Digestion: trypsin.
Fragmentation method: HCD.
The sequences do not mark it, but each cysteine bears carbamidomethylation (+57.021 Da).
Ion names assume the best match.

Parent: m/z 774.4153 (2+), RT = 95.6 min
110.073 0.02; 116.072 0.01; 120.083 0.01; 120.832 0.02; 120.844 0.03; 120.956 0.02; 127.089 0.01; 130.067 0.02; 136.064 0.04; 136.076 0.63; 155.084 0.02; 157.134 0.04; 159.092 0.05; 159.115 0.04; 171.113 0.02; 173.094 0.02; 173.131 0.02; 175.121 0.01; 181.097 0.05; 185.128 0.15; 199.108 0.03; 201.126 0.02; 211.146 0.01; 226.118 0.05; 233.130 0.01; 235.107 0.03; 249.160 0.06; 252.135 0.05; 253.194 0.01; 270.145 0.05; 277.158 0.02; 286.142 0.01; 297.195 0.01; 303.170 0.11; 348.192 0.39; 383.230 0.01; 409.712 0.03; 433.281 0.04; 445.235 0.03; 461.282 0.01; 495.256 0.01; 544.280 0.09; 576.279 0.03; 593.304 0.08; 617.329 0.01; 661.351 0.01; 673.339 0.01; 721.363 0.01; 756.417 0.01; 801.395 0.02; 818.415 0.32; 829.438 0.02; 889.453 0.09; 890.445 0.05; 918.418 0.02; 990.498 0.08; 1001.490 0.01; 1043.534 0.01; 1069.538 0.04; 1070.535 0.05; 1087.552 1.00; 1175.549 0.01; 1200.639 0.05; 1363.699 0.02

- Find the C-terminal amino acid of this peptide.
  It is arginine (R).

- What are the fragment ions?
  {"y10": 1087.55, "immonium Y": 136.08, "b3": 348.19, "y7": 818.42, "b2": 185.13, "y8": 889.45, "y10²⁺": 544.28, "y9": 990.50, "y5": 593.30, "y10-NH3": 1070.54, "internal PTA-H2O": 252.14, "internal PQ": 226.12, "internal PTA": 270.15, "internal PT-H2O": 181.10, "y11": 1200.64, "y10-H2O": 1069.54, "a2": 157.13, "y7²⁺": 409.71, "internal PT": 199.11, "y5-NH3": 576.28, "internal AY": 235.11, "internal PT-CO": 171.11, "y12": 1363.70, "y7-NH3": 801.40, "internal TA": 173.09, "immonium F": 120.08, "y1": 175.12, "y6": 721.36, "internal LP": 211.15, "internal PTAPQ": 495.26, "internal LPTA": 383.23}

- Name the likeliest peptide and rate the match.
  1. LAYLPTAPQPFSSR [99%]